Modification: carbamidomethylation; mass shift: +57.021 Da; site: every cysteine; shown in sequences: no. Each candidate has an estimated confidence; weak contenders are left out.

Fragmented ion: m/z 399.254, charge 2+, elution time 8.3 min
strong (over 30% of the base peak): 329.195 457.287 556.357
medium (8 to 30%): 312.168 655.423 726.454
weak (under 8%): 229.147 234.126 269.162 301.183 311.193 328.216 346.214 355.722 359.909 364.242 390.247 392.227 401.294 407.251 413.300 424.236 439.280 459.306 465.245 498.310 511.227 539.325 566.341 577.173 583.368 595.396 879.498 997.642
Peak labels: 329.195 = y3; 457.287 = y4; 229.147 = y4++; 556.357 = y5; 655.423 = y6; 328.216 = y6++; 726.454 = y7; 312.168 = y3-NH3; 439.280 = y4-H2O; 539.325 = y5-NH3; 390.247 = parent-H2O++
Peptide call: AAVVKPGR (99%)
Modifications: none
Molecular formula: C35H64N12O9
Monoisotopic mass: 796.4919 Da
Intensity explained: 84%
Backbone bonds with an ion: 5 of 7
From protein: Large ribosomal subunit protein uL16 (rplP, A5FMZ3)
Taxon: Flavobacterium johnsoniae
Neutral mass: 796.493 Da
Residues the ladder does not order: P6-R8

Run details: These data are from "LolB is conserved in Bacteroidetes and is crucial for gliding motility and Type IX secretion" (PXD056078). The sample is from Flavobacterium johnsoniae. Outer membrane fractions of Flavobacterium johnsoniae wild type and lolA1 or lolB1 deletion strains grown in rich CYE medium were compared by label-free proteomics. The aim was to see which outer membrane proteins and lipoproteins, especially gliding and Type IX secretion components, depend on LolA1 and LolB1. The proteins were cleaved with trypsin. Recorded on timsTOF Pro.